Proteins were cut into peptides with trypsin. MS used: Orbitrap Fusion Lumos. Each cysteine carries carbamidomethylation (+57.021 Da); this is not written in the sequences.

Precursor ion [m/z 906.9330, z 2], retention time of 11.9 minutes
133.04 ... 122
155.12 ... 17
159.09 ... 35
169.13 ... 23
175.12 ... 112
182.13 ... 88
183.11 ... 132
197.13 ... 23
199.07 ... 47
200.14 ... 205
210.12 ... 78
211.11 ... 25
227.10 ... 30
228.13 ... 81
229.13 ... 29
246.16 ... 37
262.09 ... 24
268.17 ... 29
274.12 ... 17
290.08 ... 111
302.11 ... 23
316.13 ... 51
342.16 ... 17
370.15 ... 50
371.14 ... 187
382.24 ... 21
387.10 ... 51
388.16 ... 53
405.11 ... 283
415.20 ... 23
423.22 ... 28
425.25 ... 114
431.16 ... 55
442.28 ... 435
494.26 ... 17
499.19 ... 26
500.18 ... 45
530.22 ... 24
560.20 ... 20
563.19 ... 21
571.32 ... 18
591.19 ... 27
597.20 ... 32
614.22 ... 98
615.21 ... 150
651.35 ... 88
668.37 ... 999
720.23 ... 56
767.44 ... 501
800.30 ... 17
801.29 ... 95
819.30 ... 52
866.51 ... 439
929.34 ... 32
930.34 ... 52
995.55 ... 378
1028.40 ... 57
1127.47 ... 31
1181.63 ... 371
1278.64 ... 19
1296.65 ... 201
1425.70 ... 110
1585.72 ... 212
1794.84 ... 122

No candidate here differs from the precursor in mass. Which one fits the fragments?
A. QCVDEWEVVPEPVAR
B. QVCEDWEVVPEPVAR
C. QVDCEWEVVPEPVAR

Answer: B, QVCEDWEVVPEPVAR.

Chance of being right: 99%
Peak labels: y1 = 175.12 | y2 = 246.16 | y4 = 442.28 | y5 = 571.32 | y6 = 668.37 | y7 = 767.44 | y8 = 866.51 | y9 = 995.55 | y10 = 1181.63 | y11 = 1296.65 | y12 = 1425.70 | y13 = 1585.72 | b2 = 228.13 | b3 = 388.16 | y2-NH3 = 229.13 | y4-NH3 = 425.25 | y6-NH3 = 651.35 | y11-H2O = 1278.64 | b2-H2O = 210.12 | b2-NH3 = 211.11 | b3-H2O = 370.15 | b3-NH3 = 371.14 | b4-H2O = 499.19 | b4-NH3 = 500.18 | b5-H2O = 614.22 | b5-NH3 = 615.21 | b6-H2O = 800.30 | b6-NH3 = 801.29 | b7-H2O = 929.34 | b8-H2O = 1028.40 | b9-H2O = 1127.47 | a2 = 200.14 | internal VP-CO = 169.13 | internal VP = 197.13 | internal PE = 227.10 | internal CE-CO = 262.09 | internal PVA = 268.17 | internal DW-CO = 274.12 | internal CE = 290.08 | internal DW = 302.11 | internal WE = 316.13 | internal CED-H2O = 387.10 | internal CED = 405.11 | internal WEV = 415.20 | internal VPEP = 423.22 | internal EDW = 431.16 | internal PEPVA = 494.26 | internal DWEV = 530.22 | internal EDWE = 560.20 | internal CEDW = 591.19 | imm C(cam) = 133.04 | imm W = 159.09